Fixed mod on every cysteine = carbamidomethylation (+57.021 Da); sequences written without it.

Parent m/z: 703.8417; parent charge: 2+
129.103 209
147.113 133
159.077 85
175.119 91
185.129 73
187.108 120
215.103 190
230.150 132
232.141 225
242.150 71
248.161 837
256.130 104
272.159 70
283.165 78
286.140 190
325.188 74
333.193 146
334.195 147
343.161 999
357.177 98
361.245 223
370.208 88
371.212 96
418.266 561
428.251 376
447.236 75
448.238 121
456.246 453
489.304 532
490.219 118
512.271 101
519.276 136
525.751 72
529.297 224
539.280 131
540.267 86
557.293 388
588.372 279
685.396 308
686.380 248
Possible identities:
* VSIKGGAAATDGDTGS (confidence 0.60)
Neutral mass: 1405.669 Da
Interpreted peaks: b8-NH3++ (334.195); b2 (187.108)

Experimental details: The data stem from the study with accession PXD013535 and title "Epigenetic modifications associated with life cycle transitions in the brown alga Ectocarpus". Material from Ectocarpus siliculosus was analysed. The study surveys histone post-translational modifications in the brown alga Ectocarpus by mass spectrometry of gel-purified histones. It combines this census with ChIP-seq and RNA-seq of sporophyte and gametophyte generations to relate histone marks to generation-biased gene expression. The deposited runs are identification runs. The digesting enzyme was trypsin. Setup: Q Exactive HF-X, HCD.